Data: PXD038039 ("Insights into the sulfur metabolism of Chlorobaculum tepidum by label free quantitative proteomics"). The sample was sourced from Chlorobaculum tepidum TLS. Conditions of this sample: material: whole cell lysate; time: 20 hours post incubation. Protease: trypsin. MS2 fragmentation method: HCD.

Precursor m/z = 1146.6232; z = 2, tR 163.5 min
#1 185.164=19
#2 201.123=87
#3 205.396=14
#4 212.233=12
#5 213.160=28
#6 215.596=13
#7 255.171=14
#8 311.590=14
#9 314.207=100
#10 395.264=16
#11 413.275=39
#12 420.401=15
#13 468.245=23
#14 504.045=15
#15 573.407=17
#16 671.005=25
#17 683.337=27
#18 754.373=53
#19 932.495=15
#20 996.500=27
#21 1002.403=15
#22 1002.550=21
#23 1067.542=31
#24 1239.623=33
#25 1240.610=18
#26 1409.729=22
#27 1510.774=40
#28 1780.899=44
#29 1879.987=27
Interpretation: TVLVVGGGVTGLTAALEASQTGYK - very high, 99%
Molecular formula: C101H170N26O34
Monoisotopic mass: 2291.2373 Da
Mass error: -2.4 ppm
Explained intensity: 75%
Protein's organism: Chlorobaculum tepidum
Order not fixed by the main ion series: T1-V2, G6-V9, G11-L12, T13-A14, L16-E17, S19-Q20, T21-K24
Ion assignments:
ion	m/z
int(VL-28)	185.16
b2	201.12
int(VL)	213.16
b3	314.21
b4-18	395.26
b4	413.28
y4	468.25
y6	683.34
y7	754.37
y9	996.50
y10	1067.54
y12	1239.62
y14	1409.73
y15	1510.77
y19	1780.90
y20	1879.99